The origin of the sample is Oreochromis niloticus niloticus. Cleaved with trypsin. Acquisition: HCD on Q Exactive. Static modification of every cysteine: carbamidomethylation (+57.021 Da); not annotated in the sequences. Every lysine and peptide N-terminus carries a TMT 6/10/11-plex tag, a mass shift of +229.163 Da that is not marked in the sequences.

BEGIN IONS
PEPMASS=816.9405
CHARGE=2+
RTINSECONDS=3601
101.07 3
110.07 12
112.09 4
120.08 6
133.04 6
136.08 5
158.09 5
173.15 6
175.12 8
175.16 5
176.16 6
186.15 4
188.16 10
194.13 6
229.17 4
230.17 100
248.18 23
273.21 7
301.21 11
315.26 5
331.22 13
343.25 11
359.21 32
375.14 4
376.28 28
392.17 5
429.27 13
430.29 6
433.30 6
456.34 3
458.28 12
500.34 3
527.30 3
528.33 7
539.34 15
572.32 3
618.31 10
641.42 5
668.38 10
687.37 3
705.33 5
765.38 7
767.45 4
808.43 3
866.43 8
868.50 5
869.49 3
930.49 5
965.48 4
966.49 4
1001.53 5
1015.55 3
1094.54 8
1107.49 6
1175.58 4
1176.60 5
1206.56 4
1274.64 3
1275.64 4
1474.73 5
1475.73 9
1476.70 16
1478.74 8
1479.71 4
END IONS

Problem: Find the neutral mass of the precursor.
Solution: The m/z less the proton mass (1.00728), all multiplied by 2, is 1631.866 Da.

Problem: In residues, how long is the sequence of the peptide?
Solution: 9 amino acid residues.

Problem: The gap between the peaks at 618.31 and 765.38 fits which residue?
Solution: gap=147.07; residue=phenylalanine (F); residue mass=147.07

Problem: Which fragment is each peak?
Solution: 376.28 = y1 +K | 539.34 = y2 +Y | 668.38 = y3 +E | 767.45 = y4 +V | 868.50 = y5 +T | 359.21 = b1 +E | 458.28 = b2 +V | 618.31 = b3 +C | 765.38 = b4 +F | 866.43 = b5 +T | 1094.54 = b7 +VE | 331.22 = a1 | 430.29 = a2 | 808.43 = precursor-NH3 2+ | 120.08 = imm(F) | 133.04 = imm(C(cam)) | 136.08 = imm(Y) | 230.17 = whole tag

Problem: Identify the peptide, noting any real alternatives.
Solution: EVCFTVEYK - very strong, 99%

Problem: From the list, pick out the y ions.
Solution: y1, y2, y3, y4 and y5.

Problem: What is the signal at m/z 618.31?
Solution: The annotation at m/z 618.31 is b3, which stands for the first 3 residues (EVC), charge 1+.

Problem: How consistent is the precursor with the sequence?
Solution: Using the theoretical m/z of 816.9390, one obtains an error of +1.8 ppm.

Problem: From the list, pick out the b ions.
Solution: b1, b2, b3, b4, b5 and b7.